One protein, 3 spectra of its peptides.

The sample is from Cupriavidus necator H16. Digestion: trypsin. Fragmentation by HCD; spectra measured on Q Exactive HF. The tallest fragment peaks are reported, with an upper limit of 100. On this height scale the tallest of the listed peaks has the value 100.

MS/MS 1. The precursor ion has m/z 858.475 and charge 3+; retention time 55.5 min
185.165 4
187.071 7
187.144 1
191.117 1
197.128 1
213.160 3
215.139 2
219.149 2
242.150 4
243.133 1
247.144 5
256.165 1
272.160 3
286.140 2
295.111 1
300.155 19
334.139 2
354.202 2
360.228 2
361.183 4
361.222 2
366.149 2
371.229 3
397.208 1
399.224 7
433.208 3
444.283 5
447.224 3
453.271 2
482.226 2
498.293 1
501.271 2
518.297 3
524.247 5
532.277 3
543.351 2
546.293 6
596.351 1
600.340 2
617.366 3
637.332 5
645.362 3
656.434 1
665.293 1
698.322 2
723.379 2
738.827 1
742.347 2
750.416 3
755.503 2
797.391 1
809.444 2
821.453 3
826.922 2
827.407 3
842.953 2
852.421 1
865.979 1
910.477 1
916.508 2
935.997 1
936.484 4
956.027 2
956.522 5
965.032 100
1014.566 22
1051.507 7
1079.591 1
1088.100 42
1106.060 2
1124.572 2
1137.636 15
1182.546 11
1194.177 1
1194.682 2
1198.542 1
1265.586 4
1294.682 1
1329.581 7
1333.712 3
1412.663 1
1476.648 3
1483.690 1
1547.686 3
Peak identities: 723.379 y6, 852.421 y7 +E, 1333.712 y12, 809.444 y14 2+ +QR, 865.979 y15 2+ +I, 916.508 y16 2+ +T, 965.032 y17 2+ +P, 1014.566 y18 2+ +V, 1088.100 y19 2+ +F, 1137.636 y20 2+ +V, 1194.177 y21 2+ +I, 187.071 b2 +GE, 300.155 b3 +I, 399.224 b4 +V, 546.293 b5 +F, 645.362 b6 +V, 956.027 y17-H2O 2+, 956.522 y17-NH3 2+, 1079.591 y19-NH3 2+, 272.160 a3, 371.229 a4, 518.297 a5, 617.366 a6, 185.165 int IV-CO, 187.144 int TI-CO, 197.128 int VP, 213.160 int IV, 215.139 int TI, 219.149 int VF-CO, 243.133 int EI, 247.144 int VF, 360.228 int IVF, 596.351 int PTIQR, 1194.682 y21 2+ isotope
Proposed peptide: GEIVFVPTIQRPSLALEVQAYSR, 99%
Probably co-isolated: AVAFM(+15.99)MDDALLYGER, 2+, precursor 859.40. Ions: 242.150 b3, 361.183 y3, 524.247 y4, 637.332 y5, 750.416 y6, 821.453 y7, 936.484 y8, 1051.507 y9, 1182.546 y10, 1329.581 y11, 1476.648 y12, 1547.686 y13

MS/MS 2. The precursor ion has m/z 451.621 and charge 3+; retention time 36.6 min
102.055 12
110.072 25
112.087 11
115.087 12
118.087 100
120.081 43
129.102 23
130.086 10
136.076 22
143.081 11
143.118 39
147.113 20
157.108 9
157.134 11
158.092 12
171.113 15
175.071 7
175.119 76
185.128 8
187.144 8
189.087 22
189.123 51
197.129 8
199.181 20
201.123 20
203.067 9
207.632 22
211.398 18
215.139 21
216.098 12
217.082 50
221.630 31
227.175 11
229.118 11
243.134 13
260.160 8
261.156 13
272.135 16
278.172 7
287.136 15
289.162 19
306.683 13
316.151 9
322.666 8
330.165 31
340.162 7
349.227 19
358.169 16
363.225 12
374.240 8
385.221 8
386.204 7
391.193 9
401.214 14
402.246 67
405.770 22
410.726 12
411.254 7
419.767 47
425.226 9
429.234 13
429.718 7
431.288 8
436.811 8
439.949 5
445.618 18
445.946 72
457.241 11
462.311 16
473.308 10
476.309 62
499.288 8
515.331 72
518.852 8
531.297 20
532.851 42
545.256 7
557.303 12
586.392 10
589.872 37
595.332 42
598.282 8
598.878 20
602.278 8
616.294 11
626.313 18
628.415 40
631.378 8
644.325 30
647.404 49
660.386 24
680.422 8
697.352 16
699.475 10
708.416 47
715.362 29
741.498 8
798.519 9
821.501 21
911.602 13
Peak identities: 175.119 y1 +R, 289.162 y2 +N, 402.246 y3 +L, 515.331 y4 +I, 628.415 y5 +L, 741.498 y6 +L, 798.519 y7 +G, 911.602 y8 +L, 598.878 y10 2+ +RE, 157.108 b2 2+ +RR, 221.630 b3 2+ +E, 278.172 b4 2+ +L, 306.683 b5 2+ +G, 363.225 b6 2+ +L, 419.767 b7 2+ +L, 476.309 b8 2+ +I, 532.851 b9 2+ +L, 589.872 b10 2+ +N, 158.092 y1-NH3, 272.135 y2-NH3, 385.221 y3-NH3, 425.226 b3-NH3, 595.332 b5-NH3, 708.416 b6-NH3, 821.501 b7-NH3, 411.254 b7-NH3 2+, 445.618 parent-H2O 3+, 445.946 parent-NH3 3+, 143.118 int LG-CO, 171.113 int LG, 199.181 int LL-CO, 215.139 int EL-CO, 227.175 int LL, 243.134 int EL, 102.055 immonium E, 112.087 immonium R-NH3
Proposed peptide: RRELGLLILNR, 99%

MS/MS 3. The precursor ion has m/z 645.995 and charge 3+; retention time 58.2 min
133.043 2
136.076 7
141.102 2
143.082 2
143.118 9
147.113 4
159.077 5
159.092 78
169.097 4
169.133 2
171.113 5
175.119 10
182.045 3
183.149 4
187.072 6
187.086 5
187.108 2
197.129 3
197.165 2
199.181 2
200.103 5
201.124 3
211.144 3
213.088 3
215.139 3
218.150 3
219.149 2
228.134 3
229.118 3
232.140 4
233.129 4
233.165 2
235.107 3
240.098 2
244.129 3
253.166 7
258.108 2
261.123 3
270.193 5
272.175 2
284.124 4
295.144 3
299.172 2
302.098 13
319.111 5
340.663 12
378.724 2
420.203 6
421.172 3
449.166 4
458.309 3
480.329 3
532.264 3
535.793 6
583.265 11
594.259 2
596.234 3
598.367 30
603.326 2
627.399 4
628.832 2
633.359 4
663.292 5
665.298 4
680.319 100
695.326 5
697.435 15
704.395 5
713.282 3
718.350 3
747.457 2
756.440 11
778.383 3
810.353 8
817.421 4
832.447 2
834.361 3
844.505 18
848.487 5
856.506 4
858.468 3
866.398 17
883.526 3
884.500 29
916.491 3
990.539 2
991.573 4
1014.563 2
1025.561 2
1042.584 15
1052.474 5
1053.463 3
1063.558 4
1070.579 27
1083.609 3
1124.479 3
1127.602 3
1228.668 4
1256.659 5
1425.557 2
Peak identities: 175.119 y1 +R, 420.203 y3 +MN, 583.265 y4 +Y, 680.319 y5 +P, 340.663 y5 2+, 866.398 y6 +W, 1052.474 y7 +W, 270.193 b2 +LR, 480.329 b4 +PL, 627.399 b5 +F, 756.440 b6 +E, 378.724 b6 2+, 884.500 b7 +Q, 1070.579 b8 +W, 535.793 b8 2+, 1256.659 b9 +W, 628.832 b9 2+, 663.292 y5-NH3, 253.166 b2-NH3, 856.506 a7, 1042.584 a8, 1228.668 a9, 183.149 int PL-CO, 211.144 int PL, 233.129 int PY-CO, 240.098 int EQ-H2O, 258.108 int EQ, 261.123 int PY, 136.076 immonium Y, 159.092 immonium W
Proposed peptide: LRPLFEQWWPYMNR, 99%

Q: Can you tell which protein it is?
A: ATPase (PHG370, Q7WWX2).

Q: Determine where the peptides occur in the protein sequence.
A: RRELGLLILNR (96-106), LRPLFEQWWPYMNR (125-138), GEIVFVPTIQRPSLALEVQAYSR (196-218).

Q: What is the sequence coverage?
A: In residues: 48 of 283, or 17%.